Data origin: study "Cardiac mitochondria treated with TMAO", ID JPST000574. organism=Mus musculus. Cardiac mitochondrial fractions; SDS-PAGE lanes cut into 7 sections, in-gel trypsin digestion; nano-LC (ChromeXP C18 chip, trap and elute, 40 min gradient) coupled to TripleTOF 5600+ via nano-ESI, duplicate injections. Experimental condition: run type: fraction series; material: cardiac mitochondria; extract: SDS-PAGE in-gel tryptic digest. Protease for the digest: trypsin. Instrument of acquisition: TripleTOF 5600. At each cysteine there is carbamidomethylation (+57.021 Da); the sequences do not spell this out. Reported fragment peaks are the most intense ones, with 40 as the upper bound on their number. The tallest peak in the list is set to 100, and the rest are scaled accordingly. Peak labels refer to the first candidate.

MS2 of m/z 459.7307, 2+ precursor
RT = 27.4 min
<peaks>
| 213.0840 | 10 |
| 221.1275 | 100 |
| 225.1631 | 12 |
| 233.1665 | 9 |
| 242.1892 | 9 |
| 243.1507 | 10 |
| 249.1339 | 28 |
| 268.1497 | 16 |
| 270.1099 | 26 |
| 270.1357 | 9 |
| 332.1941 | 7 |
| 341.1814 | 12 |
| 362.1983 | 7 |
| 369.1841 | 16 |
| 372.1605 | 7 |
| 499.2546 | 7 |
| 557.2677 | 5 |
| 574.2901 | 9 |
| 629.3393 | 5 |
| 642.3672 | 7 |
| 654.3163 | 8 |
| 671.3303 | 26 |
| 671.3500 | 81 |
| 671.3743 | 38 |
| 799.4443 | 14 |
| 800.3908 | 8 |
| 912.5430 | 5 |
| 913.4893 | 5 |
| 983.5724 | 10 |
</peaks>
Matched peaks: b2 = 213.0840; b3 = 270.1099; y4 = 362.1983; b6 = 557.2677
ID: (pyro)-QTGSSIGGTK
How sure: fairly high, 90%
Alternative assignments: none close
Theoretical neutral mass: 917.4454 Da; Cleavages seen: 3 of 9; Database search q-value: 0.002; Stretches of unproven order: Q1-T2, S4-I6, G7-K10